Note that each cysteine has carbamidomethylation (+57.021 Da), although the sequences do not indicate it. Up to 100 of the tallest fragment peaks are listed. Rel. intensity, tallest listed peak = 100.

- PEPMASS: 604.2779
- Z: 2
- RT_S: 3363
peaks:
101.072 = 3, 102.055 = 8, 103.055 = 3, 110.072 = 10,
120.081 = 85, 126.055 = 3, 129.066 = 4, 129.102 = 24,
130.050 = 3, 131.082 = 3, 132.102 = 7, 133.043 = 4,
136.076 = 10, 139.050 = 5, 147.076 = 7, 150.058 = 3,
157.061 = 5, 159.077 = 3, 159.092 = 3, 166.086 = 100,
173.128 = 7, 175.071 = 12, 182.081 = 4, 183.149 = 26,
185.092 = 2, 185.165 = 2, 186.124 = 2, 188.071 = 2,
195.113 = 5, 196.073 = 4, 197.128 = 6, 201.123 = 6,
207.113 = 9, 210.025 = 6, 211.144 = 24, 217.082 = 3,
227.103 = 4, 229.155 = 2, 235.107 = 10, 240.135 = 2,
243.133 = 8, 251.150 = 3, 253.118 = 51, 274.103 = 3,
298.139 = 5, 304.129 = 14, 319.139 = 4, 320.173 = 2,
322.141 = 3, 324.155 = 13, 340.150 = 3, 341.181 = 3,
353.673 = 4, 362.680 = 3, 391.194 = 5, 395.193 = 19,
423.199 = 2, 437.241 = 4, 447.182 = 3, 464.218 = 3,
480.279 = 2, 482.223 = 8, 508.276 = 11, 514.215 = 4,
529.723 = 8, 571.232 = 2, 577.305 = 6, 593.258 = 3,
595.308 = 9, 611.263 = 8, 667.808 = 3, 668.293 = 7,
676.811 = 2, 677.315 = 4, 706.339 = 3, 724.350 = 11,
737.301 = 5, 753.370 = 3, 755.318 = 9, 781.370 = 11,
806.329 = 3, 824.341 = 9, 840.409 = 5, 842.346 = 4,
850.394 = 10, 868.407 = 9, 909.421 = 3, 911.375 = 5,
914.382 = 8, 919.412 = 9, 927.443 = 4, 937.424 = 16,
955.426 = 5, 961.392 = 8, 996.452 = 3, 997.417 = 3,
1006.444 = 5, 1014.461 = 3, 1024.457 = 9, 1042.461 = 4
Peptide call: LPPEASEGSSSF
Probability: 98%
Alternatives: none found
Modifications: none | Molecular formula: C52H78N12O21 | Calculated mass: 1206.5404 Da | Share of listed intensity explained: 63% | Bonds covered: 9 of 11 | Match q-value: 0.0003 | Protein match: Endonuclease domain-containing 1 protein (ENDOD1, O94919) | Taxon: Homo sapiens | Residues the ladder does not order: L1-P2, P3-E4
Fragment matches: imm(E) 102.055 | imm(F) 120.081 | int AS-28 131.082 | int SS-28 147.076 | int SS-18 157.061 | int AS 159.077 | y1 166.086 | int SS 175.071 | a2 183.149 | int PP 195.113 | b2 211.144 | int SE 217.082 | int PE 227.103 | y2-18 235.107 | y2 253.118 | int SEG 274.103 | int PEA 298.139 | y3-18 322.141 | int PPE 324.155 | y3 340.150 | int PPEA 395.193 | b4 437.241 | a5 480.279 | int PPEAS 482.223 | b5 508.276 | int PEASE 514.215 | int PEASEG 571.232 | b6 595.308 | int PPEASE 611.263 | b7-18 706.339 | b7 724.350 | b8 781.370 | a9 840.409 | b9-18 850.394 | b9 868.407 | b10-18 937.424 | y10 997.417 | b11-18 1024.457 | b11 1042.461

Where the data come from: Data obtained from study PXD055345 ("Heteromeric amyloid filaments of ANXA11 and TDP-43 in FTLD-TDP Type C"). Taxon: Homo sapiens. Sample details: material: prefrontal cortex, sarkosyl-insoluble filament extract; clinical group: FTLD-TDP type C; extract: sarkosyl-insoluble, chymotrypsin digest; fraction: 1. The peptides result from digestion with chymotrypsin. Data were collected with HCD fragmentation on Q Exactive Plus.